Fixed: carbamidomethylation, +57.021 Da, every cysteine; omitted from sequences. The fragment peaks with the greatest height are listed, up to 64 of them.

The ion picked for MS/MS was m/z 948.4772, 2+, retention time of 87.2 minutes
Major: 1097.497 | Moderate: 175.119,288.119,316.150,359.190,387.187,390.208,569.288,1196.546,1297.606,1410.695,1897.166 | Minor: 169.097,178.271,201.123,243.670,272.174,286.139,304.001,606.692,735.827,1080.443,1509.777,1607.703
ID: VTDAVITVPAYFNDSQR 99%
Modified residues: none; Chemical formula: C84H130N22O28; Calculated monoisotopic mass: 1894.9425 Da; Mass error: -1.4 ppm; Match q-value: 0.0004
Peak assignments:
1097.497  y9
1410.695  y12
1297.606  y11
387.187  b4
390.208  y3
1196.546  y10
316.150  b3
175.119  y1
288.119  internal TDA
359.190  a4
201.123  b2
1509.777  y13
286.139  internal DAV
169.097  internal PA

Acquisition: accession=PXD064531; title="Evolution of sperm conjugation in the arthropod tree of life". The study traces how sperm conjugation evolved across arthropods and uses comparative proteomics of spermatostyles (sperm conjugate structures) from true bugs to test for molecular convergence with beetles. Spermatostyles pooled from several males were prepared in two replicate samples per species, each split into four gel slices. Sample conditions: organism: Lepyronia quadrangularis; material: spermatostyles (pooled from several males); extract: SDS-PAGE gel slice, in-gel tryptic digest; fraction: gel slice 2. The digestion used trypsin. The peptides were measured on Orbitrap Fusion Lumos.